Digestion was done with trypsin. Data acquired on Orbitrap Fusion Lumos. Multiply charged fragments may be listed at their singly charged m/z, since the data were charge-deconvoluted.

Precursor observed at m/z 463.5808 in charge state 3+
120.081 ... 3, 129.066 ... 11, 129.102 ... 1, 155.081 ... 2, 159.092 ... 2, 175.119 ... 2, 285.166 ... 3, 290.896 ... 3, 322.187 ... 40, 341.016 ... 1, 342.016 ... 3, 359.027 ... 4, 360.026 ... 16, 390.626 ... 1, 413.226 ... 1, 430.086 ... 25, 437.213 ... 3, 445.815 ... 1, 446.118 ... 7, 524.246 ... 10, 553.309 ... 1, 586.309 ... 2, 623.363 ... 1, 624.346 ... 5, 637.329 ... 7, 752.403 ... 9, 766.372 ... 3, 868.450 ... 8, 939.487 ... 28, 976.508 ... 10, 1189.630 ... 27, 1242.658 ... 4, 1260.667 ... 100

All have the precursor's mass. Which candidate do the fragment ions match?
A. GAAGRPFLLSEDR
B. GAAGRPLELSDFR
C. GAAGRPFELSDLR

Select B (GAAGRPLELSDFR). Matched ions (b and y): 6 for A, 13 for B and 6 for C.

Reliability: firm
Interpreted peaks: {"120.081": "F immonium", "129.066": "b2", "175.119": "y1", "285.166": "int. AGR", "322.187": "y2", "413.226": "b5", "437.213": "y3", "524.246": "y4", "586.309": "y10-H2O^2+", "623.363": "b7", "637.329": "y5", "752.403": "b8", "766.372": "y6", "976.508": "y8", "1189.630": "y10", "1242.658": "y11-H2O", "1260.667": "y11"}